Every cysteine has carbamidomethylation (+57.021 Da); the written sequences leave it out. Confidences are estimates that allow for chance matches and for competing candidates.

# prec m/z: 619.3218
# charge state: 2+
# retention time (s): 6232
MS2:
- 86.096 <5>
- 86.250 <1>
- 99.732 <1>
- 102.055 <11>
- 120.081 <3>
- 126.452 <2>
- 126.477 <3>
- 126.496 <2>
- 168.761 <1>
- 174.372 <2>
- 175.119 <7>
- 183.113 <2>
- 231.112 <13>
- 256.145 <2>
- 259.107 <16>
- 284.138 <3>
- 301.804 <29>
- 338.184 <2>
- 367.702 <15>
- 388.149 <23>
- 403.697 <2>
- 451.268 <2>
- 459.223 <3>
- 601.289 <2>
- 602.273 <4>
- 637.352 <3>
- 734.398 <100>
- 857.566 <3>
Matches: {"QFEVPWLYR": "almost certain"}
Molecular formula: C61H84N14O14; Theoretical neutral mass: 1236.6291 Da; Matched intensity: 74%; Bond coverage: 5 of 8; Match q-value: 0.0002; Organism: Sordaria macrospora; Precursor neutral mass: 1236.629 Da; Residues whose order the peaks leave open: Q1-V4
Marked peaks:
86.096	imm. L/I
102.055	imm. E
120.081	imm. F
175.119	y1
256.145	internal PW-28
259.107	b2-17
284.138	internal PW
338.184	y2
367.702	y5^2
388.149	b3-17
451.268	y3
601.289	b5
637.352	y4
734.398	y5

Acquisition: Species of origin: Sordaria macrospora. Recorded for this sample: strain: R19027 (wild type); genotype: wild type; genome: PRJNA391581; material: mycelium; time: 7 days; medium: BMM liquid medium; method: trypsin digestion, pH 8. Protease for the digest: trypsin.